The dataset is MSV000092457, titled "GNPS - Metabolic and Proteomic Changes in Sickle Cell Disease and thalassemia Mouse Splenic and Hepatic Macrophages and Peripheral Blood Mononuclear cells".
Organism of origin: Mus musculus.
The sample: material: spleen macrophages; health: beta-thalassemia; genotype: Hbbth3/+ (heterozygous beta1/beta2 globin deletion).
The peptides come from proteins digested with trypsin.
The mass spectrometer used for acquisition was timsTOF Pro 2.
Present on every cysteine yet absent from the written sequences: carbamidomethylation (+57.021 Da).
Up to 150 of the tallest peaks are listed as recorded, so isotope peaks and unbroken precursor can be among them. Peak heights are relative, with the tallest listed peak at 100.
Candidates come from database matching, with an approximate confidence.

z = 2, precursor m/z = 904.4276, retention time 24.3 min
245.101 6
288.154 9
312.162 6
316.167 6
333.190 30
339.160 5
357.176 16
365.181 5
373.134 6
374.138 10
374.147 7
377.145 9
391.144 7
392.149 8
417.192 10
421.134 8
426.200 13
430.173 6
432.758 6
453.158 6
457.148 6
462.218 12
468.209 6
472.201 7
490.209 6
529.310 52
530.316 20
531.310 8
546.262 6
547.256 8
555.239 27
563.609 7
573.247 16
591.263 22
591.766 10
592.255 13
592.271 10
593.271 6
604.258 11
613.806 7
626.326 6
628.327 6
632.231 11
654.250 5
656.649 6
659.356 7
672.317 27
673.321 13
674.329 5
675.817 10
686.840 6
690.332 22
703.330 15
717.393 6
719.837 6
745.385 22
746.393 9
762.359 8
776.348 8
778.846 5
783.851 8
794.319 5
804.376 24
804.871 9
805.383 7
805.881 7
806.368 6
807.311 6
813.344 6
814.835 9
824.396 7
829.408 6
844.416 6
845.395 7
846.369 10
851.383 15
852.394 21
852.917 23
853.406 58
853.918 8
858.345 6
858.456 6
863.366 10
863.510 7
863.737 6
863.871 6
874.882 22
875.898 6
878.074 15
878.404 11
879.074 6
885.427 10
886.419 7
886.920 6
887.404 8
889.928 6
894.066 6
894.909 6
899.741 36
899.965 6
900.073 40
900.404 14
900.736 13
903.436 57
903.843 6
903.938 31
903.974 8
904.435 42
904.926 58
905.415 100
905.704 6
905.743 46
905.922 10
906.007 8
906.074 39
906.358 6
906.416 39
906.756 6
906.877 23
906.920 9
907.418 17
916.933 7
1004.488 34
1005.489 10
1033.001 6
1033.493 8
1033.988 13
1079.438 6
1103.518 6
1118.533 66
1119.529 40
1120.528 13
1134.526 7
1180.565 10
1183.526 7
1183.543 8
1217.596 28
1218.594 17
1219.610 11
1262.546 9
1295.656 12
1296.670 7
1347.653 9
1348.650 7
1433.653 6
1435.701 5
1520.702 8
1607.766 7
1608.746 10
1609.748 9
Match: TVSSSEVNVCSEPVWK
Match confidence: 99%
Mods: only the fixed ones | Intensity explained: 31% | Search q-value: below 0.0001 | Residues whose order the peaks leave open: T1-V2, V9-C10, S11-E12, P13-V14, W15-K16
Peak identities: y2 (333.190) | y4 (529.310) | y6 (745.385) | y8 (1004.488) | y9 (1118.533) | y10 (1217.596) | y12 (1433.653) | y13 (1520.702) | y14 (1607.766) | b3 (288.154) | b5 (462.218) | b6 (591.263) | b7 (690.332) | b8 (804.376) | y2-NH3 (316.167) | y7-H2O (887.404) | y15-NH3++ (845.395) | b4-H2O (357.176) | b6-H2O (573.247) | b7-H2O (672.317) | b9-H2O (885.427) | b9-NH3 (886.419) | precursor++ (904.435) | int. NVC (374.147) | int. SSSE (391.144) | y4 isotope (530.316) | b6 isotope (592.271) | b6 2nd isotope (593.271) | b7-H2O isotope (673.321) | b7-H2O 2nd isotope (674.329) | y6 isotope (746.393) | b8 isotope (805.383) | y8 isotope (1005.489) | y9 isotope (1119.529) | y9 2nd isotope (1120.528) | y10 isotope (1218.594)